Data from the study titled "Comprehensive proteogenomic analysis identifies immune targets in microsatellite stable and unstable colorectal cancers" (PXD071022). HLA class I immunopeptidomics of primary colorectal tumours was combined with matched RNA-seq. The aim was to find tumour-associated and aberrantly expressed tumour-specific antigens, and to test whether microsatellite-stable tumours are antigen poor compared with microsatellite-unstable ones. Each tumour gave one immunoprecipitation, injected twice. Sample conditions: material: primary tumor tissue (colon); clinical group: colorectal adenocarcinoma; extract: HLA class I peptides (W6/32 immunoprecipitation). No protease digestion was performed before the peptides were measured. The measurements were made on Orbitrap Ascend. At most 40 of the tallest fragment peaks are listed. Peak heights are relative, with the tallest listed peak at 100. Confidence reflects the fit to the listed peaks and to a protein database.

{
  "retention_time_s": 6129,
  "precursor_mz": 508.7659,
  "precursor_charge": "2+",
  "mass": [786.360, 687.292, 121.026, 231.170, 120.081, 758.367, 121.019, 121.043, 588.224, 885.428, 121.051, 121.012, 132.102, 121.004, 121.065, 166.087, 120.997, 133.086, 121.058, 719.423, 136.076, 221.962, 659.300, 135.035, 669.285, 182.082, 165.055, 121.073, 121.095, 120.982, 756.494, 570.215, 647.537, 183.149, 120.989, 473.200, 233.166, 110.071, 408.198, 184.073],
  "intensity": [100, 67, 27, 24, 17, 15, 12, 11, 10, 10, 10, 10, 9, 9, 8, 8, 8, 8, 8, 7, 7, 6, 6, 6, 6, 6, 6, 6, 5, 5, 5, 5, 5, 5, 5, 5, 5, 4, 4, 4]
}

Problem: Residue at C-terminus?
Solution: L/I (leucine or isoleucine).

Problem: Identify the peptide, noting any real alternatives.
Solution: GHMFDVVVI
Probability correct: 99%

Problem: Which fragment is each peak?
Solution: 110.071 -> immonium H | 120.081 -> immonium F | 132.102 -> y1 | 231.170 -> y2 | 473.200 -> b4 | 570.215 -> b5-18 | 588.224 -> b5 | 659.300 -> a6 | 669.285 -> b6-18 | 687.292 -> b6 | 758.367 -> a7 | 786.360 -> b7 | 885.428 -> b8

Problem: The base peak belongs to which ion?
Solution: The ion b7 accounts for m/z 786.360: the first 7 residues (GHMFDVV), charge 1+.

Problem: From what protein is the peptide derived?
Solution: Amine oxidase [flavin-containing] A (MAOA, P21397), residues 11 to 19.